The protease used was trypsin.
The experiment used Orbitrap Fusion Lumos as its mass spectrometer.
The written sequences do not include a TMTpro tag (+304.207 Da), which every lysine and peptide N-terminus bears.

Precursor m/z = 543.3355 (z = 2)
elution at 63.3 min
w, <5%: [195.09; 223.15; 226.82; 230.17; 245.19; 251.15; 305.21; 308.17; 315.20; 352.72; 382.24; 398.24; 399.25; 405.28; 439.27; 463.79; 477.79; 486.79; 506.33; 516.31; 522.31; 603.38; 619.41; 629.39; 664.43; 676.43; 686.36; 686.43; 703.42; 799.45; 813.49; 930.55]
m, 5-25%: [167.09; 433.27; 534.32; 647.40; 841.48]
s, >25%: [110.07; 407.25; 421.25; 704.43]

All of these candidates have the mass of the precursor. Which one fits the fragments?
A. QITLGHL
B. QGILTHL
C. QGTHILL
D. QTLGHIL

D (QTLGHIL). Matching the b and y ions to the spectrum gives 4 for A, 3 for B, 5 for C and 10 for D.

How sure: 99%
Assignments:
immonium H 110.07
GH-CO internal 167.09
GH internal 195.09
HI-CO internal 223.15
y2 245.19
HI internal 251.15
intact tag 305.21
LGH internal 308.17
y3 382.24
a1 405.28
b5(2+) 421.25
b1 433.27
y4 439.27
b6(2+) 477.79
a2 506.33
b2-H2O 516.31
b2 534.32
a3 619.41
b3-H2O 629.39
b3 647.40
a4 676.43
b4 704.43
a5 813.49
b5 841.48